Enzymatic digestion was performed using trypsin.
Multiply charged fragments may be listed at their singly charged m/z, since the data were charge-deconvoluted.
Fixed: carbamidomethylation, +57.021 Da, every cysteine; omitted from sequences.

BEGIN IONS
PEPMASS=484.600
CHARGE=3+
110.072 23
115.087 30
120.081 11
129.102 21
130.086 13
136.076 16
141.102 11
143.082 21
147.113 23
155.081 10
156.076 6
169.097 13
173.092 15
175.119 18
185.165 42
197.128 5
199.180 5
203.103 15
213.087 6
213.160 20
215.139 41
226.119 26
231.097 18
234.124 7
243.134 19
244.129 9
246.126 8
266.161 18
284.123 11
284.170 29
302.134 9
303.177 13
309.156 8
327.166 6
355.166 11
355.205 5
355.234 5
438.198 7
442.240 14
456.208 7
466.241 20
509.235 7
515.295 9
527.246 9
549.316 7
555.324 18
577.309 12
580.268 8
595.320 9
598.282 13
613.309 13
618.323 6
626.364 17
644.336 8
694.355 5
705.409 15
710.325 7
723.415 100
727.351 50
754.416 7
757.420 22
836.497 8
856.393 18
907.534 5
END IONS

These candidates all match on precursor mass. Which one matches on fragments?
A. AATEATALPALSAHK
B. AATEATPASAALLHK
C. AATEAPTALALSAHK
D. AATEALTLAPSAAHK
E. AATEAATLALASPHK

Which one? A, AATEATALPALSAHK.

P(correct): 99%
What each peak is:
mz,ion
110.072,H immonium
115.087,a2
129.102,y1-H2O
130.086,y1-NH3
141.102,int(PA-CO)
143.082,b2
147.113,y1
155.081,int(AT-H2O)
169.097,int(PA)
173.092,int(AT)
203.103,int(TE-CO)
213.087,int(TE-H2O)
226.119,b3-H2O
231.097,int(TE)
244.129,b3
266.161,y2-H2O
284.123,int(ATE-H2O)
284.170,y2
302.134,int(ATE)
355.205,y3
442.240,y4
527.246,b6-H2O
555.324,y5
577.309,int(PALSAH)
598.282,b7-H2O
626.364,y6
644.336,b14-H2O++
705.409,y7-H2O
723.415,y7
836.497,y8
907.534,y9